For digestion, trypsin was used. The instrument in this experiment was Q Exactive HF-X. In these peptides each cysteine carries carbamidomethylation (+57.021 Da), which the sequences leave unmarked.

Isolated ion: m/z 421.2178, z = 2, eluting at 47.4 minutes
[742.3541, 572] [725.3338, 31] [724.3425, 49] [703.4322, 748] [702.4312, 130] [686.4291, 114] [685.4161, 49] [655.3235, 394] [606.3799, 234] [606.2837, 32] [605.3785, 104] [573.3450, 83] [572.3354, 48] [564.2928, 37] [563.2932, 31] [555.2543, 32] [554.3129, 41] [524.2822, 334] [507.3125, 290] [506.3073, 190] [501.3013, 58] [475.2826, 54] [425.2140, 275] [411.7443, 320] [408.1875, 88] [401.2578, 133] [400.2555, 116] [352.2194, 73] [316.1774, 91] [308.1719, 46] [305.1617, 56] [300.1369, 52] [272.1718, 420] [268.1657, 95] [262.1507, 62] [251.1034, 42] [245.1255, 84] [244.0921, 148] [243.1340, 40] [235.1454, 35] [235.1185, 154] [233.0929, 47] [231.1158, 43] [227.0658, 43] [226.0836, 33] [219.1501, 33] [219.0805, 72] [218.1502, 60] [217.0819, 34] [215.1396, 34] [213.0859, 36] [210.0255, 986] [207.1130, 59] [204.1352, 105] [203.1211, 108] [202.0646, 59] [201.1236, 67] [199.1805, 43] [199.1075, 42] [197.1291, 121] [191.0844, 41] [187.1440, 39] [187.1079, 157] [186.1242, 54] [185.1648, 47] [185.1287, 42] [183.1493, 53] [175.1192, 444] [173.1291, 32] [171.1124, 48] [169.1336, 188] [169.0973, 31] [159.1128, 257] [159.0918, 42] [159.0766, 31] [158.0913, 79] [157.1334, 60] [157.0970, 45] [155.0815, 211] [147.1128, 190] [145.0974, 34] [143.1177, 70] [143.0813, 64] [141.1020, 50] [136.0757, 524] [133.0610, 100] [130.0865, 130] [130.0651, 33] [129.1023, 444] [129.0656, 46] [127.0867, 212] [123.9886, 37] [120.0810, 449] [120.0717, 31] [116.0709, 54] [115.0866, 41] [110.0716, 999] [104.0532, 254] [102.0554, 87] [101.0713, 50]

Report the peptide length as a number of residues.
It has 7 residues.

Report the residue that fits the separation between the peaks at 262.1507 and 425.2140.
The gap amounts to 163.0633; the matching residue is tyrosine (Y) at residue mass 163.0633.

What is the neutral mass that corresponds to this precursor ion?
840.421 Da, calculated as (m/z − 1.00728) × 2.

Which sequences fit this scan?
VSMVYSR
P(correct): 90%

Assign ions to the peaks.
y6+: 742.3541
immonium Y: 136.0757
y1+: 175.1192
y5+: 655.3235
y4+: 524.2822
y3+: 425.2140
a2+: 159.1128
immonium M: 104.0532
b2+: 187.1079
y3-NH3+: 408.1875
y2-NH3+: 245.1255
y1-NH3+: 158.0913
y2+: 262.1507
b3-H2O+: 300.1369
y6-H2O+: 724.3425
b2-H2O+: 169.0973
y6-NH3+: 725.3338

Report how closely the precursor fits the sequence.
Taking 421.2155 as the calculated m/z, the error equals +5.5 ppm.

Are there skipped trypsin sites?
It has none.

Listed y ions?
y1, y2, y3, y4, y5 and y6.